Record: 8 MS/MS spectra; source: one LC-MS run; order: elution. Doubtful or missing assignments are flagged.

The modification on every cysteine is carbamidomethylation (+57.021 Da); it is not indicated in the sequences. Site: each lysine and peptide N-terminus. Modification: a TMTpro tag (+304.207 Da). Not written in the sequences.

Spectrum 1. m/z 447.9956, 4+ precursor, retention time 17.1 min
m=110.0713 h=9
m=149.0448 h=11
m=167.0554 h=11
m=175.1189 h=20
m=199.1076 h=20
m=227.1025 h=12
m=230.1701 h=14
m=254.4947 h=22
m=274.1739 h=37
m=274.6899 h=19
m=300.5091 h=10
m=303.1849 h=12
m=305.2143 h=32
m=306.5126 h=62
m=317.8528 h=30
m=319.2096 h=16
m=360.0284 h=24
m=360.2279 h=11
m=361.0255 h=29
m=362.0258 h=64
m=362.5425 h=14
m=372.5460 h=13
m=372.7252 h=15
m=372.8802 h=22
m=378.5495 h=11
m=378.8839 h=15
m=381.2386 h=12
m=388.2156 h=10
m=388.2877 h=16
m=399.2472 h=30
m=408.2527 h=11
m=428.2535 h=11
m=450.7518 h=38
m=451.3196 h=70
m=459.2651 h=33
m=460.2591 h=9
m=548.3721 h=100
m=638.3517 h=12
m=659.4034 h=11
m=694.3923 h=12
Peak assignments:
254.4947,b4+++
274.6899,y2++
303.1849,b3++
305.2143,cleaved tag
372.7252,b4-NH3++
381.2386,b4++
451.3196,y1
459.2651,b6-H3PO4++
548.3721,y2
659.4034,y3-H2O
Putative peptide: RGSRSS[Phospho]PEPK [85%]; alternatively RGSRS[Phospho]SPEPK [10%]

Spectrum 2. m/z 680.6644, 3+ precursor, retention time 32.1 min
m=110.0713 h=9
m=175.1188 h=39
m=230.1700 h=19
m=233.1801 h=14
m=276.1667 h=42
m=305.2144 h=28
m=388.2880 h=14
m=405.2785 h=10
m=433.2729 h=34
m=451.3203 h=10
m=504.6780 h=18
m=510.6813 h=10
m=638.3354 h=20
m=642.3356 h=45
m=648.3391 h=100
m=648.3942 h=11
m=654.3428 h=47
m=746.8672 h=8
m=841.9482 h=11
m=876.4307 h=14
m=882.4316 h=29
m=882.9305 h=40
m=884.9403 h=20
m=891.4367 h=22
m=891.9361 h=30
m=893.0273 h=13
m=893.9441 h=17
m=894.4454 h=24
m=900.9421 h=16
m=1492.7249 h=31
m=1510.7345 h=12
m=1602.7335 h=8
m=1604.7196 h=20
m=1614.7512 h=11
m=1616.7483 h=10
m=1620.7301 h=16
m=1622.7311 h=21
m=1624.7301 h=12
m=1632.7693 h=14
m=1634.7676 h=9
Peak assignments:
175.1188,y1
276.1667,y2
305.2144,cleaved tag
405.2785,a1
433.2729,b1
882.9305,b9++
Putative peptide: QS[Phospho]SEEEEKETR [50%]; alternatively QSS[Phospho]EEEEKETR [35%]

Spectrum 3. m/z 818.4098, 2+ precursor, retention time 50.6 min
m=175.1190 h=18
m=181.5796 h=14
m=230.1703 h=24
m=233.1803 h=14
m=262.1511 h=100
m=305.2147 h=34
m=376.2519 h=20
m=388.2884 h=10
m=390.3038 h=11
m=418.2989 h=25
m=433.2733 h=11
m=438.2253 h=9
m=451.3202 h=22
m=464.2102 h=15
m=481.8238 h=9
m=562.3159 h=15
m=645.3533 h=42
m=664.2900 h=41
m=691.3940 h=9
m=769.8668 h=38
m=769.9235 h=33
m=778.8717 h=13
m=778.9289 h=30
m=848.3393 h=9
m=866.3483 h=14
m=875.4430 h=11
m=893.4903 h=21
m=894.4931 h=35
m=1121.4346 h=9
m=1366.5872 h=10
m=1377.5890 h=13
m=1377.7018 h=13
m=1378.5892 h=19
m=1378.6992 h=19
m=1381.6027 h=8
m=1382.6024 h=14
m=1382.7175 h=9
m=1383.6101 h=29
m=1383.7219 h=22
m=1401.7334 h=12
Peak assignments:
305.2147,cleaved tag
376.2519,b1
433.2733,b2
451.3202,y1
562.3159,b3
645.3533,b4-H3PO4
691.3940,y3-H2O
893.4903,y5
Putative peptide: AGET[Phospho]PSEEK [99%]

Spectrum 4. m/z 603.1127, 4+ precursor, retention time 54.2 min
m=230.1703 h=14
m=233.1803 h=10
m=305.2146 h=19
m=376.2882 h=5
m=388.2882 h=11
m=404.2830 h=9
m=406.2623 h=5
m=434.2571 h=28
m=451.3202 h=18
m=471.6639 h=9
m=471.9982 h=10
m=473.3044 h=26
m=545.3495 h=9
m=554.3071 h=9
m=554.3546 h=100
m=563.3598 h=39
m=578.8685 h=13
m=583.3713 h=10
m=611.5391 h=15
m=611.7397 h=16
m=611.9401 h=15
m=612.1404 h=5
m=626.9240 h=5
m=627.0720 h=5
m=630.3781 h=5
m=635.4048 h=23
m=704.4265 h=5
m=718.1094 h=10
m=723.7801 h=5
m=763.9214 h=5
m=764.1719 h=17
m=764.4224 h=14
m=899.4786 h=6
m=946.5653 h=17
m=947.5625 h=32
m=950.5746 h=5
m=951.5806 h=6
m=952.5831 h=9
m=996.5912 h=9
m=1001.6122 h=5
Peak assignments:
305.2146,cleaved tag
406.2623,a1
434.2571,b1
451.3202,y1
471.6639,y4+++
471.9982,y4+++ iso1
630.3781,b3
899.4786,b6-H3PO4
Putative peptide: EPVAES[Phospho]PKKK [90%]

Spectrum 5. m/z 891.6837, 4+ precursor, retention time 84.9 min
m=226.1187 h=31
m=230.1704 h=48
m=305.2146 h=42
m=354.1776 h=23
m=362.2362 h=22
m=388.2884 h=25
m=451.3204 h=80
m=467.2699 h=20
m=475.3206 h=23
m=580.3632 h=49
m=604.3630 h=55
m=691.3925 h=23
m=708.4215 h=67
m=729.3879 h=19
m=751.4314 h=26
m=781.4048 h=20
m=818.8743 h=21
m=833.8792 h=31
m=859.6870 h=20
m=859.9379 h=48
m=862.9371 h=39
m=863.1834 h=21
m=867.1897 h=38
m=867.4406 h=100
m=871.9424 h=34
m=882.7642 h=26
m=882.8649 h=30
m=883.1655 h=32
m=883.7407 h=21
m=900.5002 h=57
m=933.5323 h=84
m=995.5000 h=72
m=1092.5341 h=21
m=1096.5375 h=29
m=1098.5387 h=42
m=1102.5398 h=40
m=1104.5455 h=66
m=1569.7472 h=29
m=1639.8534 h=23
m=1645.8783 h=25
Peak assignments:
226.1187,internal QP
305.2146,cleaved tag
354.1776,internal QPQ
362.2362,b1
451.3204,y1
467.2699,y5++
475.3206,b2
580.3632,y2
604.3630,b3
691.3925,y3-NH3
708.4215,y3
729.3879,y16+++
751.4314,b4
833.8792,b12-H3PO4++
867.1897,p-H3PO4++++
867.4406,p-H3PO4++++ iso1
882.8649,b12++
900.5002,y13++
933.5323,y5
995.5000,b6
Putative peptide: GIEFEDES[Phospho]SDRDARPALETQPQQEK [50%]; alternatively GIEFEDESS[Phospho]DRDARPALETQPQQEK [40%]

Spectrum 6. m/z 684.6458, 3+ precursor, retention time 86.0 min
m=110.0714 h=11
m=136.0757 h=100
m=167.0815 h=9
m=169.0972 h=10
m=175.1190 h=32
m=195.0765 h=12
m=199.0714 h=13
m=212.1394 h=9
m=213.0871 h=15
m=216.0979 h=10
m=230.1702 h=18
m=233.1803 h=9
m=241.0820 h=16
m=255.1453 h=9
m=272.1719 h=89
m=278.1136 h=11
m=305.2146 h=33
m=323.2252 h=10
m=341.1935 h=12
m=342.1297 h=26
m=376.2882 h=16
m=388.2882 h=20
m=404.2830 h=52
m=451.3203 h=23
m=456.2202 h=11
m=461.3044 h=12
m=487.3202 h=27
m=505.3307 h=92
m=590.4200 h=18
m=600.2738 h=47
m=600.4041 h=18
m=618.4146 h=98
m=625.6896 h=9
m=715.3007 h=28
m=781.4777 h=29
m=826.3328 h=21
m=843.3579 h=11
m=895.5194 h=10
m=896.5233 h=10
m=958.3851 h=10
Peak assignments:
136.0757,imm(Y)
175.1190,y1
216.0979,internal NT
255.1453,y2-NH3
272.1719,y2
278.1136,internal YN
305.2146,cleaved tag
341.1935,y3-H3PO4
376.2882,a1
404.2830,b1
456.2202,y4-H3PO4
487.3202,b2-H2O
505.3307,b2
590.4200,a3
600.2738,y6-H3PO4
600.4041,b3-H2O
618.4146,b3
715.3007,y7-H3PO4
781.4777,b4
843.3579,y8-H3PO4
895.5194,b5
896.5233,b5 iso1
958.3851,y9-H3PO4
Putative peptide: VTLYNTDQDGSDS[Phospho]PR [99%]

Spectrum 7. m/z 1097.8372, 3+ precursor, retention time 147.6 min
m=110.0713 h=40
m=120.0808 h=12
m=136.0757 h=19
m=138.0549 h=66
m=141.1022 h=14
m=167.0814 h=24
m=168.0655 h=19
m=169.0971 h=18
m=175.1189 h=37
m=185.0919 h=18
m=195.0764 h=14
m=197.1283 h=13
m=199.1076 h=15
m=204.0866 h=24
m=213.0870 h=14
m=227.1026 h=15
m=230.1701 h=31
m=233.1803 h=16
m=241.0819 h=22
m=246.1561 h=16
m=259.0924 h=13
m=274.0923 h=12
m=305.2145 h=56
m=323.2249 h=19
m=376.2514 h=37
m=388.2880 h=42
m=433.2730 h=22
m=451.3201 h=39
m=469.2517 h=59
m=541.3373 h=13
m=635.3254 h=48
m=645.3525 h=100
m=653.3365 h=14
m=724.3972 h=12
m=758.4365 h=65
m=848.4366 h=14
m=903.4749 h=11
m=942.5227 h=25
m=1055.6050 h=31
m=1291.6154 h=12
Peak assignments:
110.0713,imm(H)
141.1022,internal AP-CO
167.0814,internal PS-H2O
169.0971,internal AP
175.1189,y1
185.0919,internal PS
213.0870,internal PD
246.1561,y2
305.2145,cleaved tag
376.2514,b1
433.2730,b2
469.2517,y5-H3PO4
645.3525,b4
724.3972,b12++
758.4365,b5
942.5227,b7
1055.6050,b8
Putative peptide: AGPDLPSLPSHALEDEGWAAAAPS[Phospho]PGS[Phospho]AR [45%]; alternatively AGPDLPSLPS[Phospho]HALEDEGWAAAAPSPGS[Phospho]AR [40%]

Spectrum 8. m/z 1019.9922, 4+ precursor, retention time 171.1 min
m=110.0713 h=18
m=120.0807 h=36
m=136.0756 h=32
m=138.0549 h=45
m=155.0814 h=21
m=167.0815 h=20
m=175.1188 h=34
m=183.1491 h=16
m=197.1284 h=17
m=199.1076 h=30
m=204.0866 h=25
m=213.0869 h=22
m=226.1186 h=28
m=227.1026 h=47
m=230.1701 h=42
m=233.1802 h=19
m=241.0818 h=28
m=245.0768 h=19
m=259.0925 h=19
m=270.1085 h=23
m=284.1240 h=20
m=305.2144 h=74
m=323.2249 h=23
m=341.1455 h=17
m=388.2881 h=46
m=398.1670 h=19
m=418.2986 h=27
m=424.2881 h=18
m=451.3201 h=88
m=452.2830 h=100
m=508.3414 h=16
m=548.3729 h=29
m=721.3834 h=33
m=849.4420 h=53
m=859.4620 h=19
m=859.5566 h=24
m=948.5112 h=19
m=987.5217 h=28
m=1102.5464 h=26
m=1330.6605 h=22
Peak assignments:
120.0807,imm(F)
175.1188,y1
226.1186,internal AGP
270.1085,internal PGD
284.1240,internal GPE
305.2144,cleaved tag
398.1670,internal PGDQ
424.2881,a1
452.2830,b1
721.3834,b4
849.4420,b5
859.4620,y7
948.5112,b6
987.5217,y8
1102.5464,y9
1330.6605,y11
Putative peptide: FPGDQVVNGAGPELSTGPSPGS[Phospho]PTLDIDQSIEQLNR [35%]; alternatively FPGDQVVNGAGPELSTGPS[Phospho]PGSPTLDIDQSIEQLNR [35%]; alternatively FPGDQVVNGAGPELS[Phospho]TGPSPGSPTLDIDQSIEQLNR [10%]; alternatively FPGDQVVNGAGPELSTGPSPGSPT[Phospho]LDIDQSIEQLNR [5%]

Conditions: The biological material was derived from Homo sapiens. Recorded for this sample: material: cortical organoids. The peptides come from proteins digested with trypsin. Recorded with HCD fragmentation (instrument: Orbitrap Fusion Lumos).